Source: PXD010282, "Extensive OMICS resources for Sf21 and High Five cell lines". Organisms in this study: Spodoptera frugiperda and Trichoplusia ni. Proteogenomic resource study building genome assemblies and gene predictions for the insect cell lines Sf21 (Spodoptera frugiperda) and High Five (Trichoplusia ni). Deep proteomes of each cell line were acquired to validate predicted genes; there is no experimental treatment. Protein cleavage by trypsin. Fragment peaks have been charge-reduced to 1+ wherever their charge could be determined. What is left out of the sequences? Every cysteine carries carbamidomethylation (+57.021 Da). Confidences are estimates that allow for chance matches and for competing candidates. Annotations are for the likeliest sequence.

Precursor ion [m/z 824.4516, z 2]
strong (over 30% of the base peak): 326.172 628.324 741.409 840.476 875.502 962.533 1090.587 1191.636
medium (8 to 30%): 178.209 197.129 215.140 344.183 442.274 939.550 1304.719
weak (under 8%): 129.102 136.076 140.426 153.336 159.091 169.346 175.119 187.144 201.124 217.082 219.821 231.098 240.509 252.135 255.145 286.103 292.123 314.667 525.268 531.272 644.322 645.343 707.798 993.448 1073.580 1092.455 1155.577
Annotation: y1+ = 175.119, y7+ = 875.502, y8+ = 962.533, y9+ = 1090.587, y10+ = 1191.636, y11+ = 1304.719, b2+ = 215.140, b3+ = 344.183, y9-NH3+ = 1073.580, b2-H2O+ = 197.129, b3-H2O+ = 326.172, a2+ = 187.144, internal TE = 231.098
Proposed peptides:
#1 LTELTQSPLFETLR (prob. 0.99)
PTMs: none
Molecular formula: C74H122N18O24
Monoisotopic mass: 1646.8879 Da
Precursor mass error: +0.4 ppm
Backbone bonds with an ion: 7 of 13
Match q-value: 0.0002
Observed mass: 1646.889 Da